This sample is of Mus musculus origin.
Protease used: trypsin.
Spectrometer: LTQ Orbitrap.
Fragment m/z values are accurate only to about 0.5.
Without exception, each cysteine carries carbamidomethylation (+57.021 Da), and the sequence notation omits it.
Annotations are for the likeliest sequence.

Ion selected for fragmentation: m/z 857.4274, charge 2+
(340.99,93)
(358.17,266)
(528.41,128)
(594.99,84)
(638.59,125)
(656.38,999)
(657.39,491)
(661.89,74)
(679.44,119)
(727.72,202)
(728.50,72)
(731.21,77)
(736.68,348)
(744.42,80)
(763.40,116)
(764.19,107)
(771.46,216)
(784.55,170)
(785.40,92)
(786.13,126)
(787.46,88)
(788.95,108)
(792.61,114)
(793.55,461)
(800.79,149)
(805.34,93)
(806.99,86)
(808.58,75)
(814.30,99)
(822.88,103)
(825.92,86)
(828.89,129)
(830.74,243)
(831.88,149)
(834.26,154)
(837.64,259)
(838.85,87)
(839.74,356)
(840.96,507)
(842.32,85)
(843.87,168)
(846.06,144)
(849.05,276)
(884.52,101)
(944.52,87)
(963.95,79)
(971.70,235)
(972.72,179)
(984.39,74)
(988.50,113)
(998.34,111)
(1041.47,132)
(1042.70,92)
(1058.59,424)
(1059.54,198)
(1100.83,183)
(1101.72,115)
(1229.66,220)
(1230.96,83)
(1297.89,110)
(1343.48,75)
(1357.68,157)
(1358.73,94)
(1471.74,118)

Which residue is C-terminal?
The residue is lysine (K).

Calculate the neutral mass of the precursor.
First m/z − 1.00728, then × 2: 1712.840 Da.

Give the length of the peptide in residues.
Length: 16 residues.

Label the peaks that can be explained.
358.17: y4
656.38: y7
657.39: y7 isotope
736.68: y14++
771.46: y8
800.79: y15++
884.52: y9
971.70: y10
972.72: y10 isotope
1041.47: b9-NH3
1058.59: b9
1059.54: b9 isotope
1100.83: y11
1101.72: y11 isotope
1229.66: y12
1357.68: y13
1358.73: y13 isotope
1471.74: y14

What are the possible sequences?
NKNQEESIDARAPGGK, probability 0.99

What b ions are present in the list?
b9.